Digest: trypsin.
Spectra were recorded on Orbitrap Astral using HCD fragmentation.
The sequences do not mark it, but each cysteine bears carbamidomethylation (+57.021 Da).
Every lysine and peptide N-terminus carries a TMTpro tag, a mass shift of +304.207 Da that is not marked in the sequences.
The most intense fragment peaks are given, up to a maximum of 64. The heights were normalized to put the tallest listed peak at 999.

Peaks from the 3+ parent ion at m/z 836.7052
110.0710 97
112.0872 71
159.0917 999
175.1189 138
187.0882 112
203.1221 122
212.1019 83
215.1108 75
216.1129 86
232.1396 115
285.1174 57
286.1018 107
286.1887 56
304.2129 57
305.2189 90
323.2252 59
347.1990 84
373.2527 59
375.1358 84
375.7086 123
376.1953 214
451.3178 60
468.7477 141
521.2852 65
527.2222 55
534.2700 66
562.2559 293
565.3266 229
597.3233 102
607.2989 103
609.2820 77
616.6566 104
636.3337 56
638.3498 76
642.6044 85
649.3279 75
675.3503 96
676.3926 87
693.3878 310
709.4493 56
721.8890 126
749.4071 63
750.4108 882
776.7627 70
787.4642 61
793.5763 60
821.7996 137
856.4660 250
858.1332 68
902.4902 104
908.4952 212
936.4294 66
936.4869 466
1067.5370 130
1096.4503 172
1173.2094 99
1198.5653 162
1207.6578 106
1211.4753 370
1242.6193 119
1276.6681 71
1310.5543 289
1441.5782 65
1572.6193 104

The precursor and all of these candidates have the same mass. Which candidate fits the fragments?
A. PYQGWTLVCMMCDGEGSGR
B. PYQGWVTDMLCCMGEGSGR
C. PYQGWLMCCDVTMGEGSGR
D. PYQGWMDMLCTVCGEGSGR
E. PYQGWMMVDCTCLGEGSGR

Answer: E
How many b and y ions does each candidate match? 9 for A, 9 for B, 9 for C, 11 for D and 17 for E.

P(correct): 99%
What each peak is:
112.0872 → imm. R-NH3
159.0917 → imm. W
175.1189 → y1+
215.1108 → y2-NH3+
232.1396 → y2+
375.1358 → internal-VDC
376.1953 → y4+
562.2559 → y6+
565.3266 → b2+
675.3503 → y7+
693.3878 → b3+
750.4108 → b4+
908.4952 → a5+
936.4294 → y9+
936.4869 → b5+
1067.5370 → b6+
1096.4503 → y10+
1198.5653 → b7+
1211.4753 → y11+
1310.5543 → y12+
1441.5782 → y13+
1572.6193 → y14+